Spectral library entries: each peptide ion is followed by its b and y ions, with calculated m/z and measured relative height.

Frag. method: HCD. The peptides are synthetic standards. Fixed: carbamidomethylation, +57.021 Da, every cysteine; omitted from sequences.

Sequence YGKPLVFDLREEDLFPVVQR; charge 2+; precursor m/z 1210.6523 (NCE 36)
175.119,0.470 <y1>
303.178,0.100 <y2>
349.187,0.080 <b3>
598.367,0.240 <y5>
658.392,0.090 <b6>
745.436,0.130 <y6>
750.912,1.000 <y12^2>
781.896,0.080 <b13^2>
838.438,0.080 <b14^2>
858.520,0.970 <y7>
911.972,0.070 <b15^2>
920.488,0.150 <b8>
973.547,0.100 <y8>
1036.562,0.220 <y17^2>
1102.589,0.110 <y9>
1231.632,0.220 <y10>
1387.733,0.070 <y11>
1447.758,0.100 <b12>
1562.785,0.540 <b13>

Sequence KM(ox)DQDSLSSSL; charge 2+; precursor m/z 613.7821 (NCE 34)
132.102,0.420 <y1>
219.134,1.000 <y2>
276.138,0.050 <b2>
306.166,0.120 <y3>
317.629,0.030 <b5^2>
361.145,0.170 <b6^2>
391.165,0.060 <b3>
393.198,0.050 <y4>
417.687,0.050 <b7^2>
461.203,0.150 <b8^2>
519.223,0.040 <b4>
634.250,0.180 <b5>
721.282,0.510 <b6>
834.366,0.450 <b7>
921.398,0.190 <b8>
1008.430,0.090 <b9>
1095.462,0.030 <b10>

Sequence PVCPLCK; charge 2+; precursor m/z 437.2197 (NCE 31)
147.113,0.540 <y1>
197.128,0.600 <b2>
307.143,0.620 <y2>
339.159,0.120 <y5^2>
357.159,0.370 <b3>
420.228,0.220 <y3>
517.280,0.740 <y4>
677.311,1.000 <y5>
776.379,0.510 <y6>

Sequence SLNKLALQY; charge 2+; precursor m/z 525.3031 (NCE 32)
182.081,0.850 <y1>
201.123,0.410 <b2>
310.140,0.190 <y2>
314.195,0.060 <b6^2>
315.166,0.080 <b3>
370.737,0.030 <b7^2>
423.224,0.050 <y3>
443.261,0.130 <b4>
494.261,0.020 <y4>
556.345,0.310 <b5>
607.345,0.050 <y5>
627.382,1.000 <b6>
735.440,0.100 <y6>
740.466,0.600 <b7>
849.483,0.380 <y7>
868.525,0.140 <b8>

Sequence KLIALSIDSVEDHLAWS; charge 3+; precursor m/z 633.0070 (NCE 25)
106.050,0.220 <y1>
292.129,0.200 <y2>
355.270,0.030 <b3>
426.307,0.020 <b4>
471.287,0.020 <b9^2>
478.727,0.010 <y8^2>
539.392,0.070 <b5>
626.424,0.070 <b6>
711.385,0.080 <b13^2>
728.336,0.020 <y6>
739.508,0.030 <b7>
767.927,0.200 <b14^2>
803.446,1.000 <b15^2>
854.535,0.050 <b8>
857.379,0.080 <y7>
896.486,0.330 <b16^2>
941.567,0.050 <b9>
956.447,0.020 <y8>
1040.635,0.010 <b10>
1043.479,0.020 <y9>
1158.506,0.020 <y10>

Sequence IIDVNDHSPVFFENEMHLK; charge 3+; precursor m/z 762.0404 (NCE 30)
147.113,0.110 <y1>
227.175,0.420 <b2>
260.197,0.170 <y2>
342.202,0.290 <b3>
386.195,0.030 <y6^2>
397.256,0.330 <y3>
447.719,0.030 <b8^2>
524.250,0.080 <y8^2>
528.296,0.220 <y4>
545.780,0.030 <b10^2>
597.784,0.050 <y9^2>
657.339,0.130 <y5>
739.361,0.050 <y12^2>
771.382,0.460 <y6>
807.890,0.120 <y13^2>
865.404,0.140 <y14^2>
894.432,0.200 <b8>
900.424,0.580 <y7>
922.425,0.130 <y15^2>
971.959,0.150 <y16^2>
991.484,0.030 <b9>
1012.962,0.050 <b17^2>
1029.473,1.000 <y17^2>
1047.493,0.520 <y8>
1086.015,0.240 <y18^2>
1090.553,0.400 <b10>
1194.561,0.410 <y9>
1237.621,0.160 <b11>
1390.682,0.410 <y11>
1477.714,0.160 <y12>

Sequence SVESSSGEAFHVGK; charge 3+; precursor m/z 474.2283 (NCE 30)
147.113,0.070 <y1>
187.108,1.000 <b2>
204.134,0.610 <y2>
303.203,0.350 <y3>
316.150,0.130 <b3>
422.719,0.220 <y8^2>
440.262,0.410 <y4>
466.235,0.390 <y9^2>
509.751,0.350 <y10^2>
553.267,0.370 <y11^2>
587.330,0.380 <y5>
609.275,0.440 <b12^2>
617.789,0.320 <y12^2>
658.367,0.590 <y6>
787.410,0.240 <y7>
844.431,0.510 <y8>
931.463,0.450 <y9>
1018.495,0.240 <y10>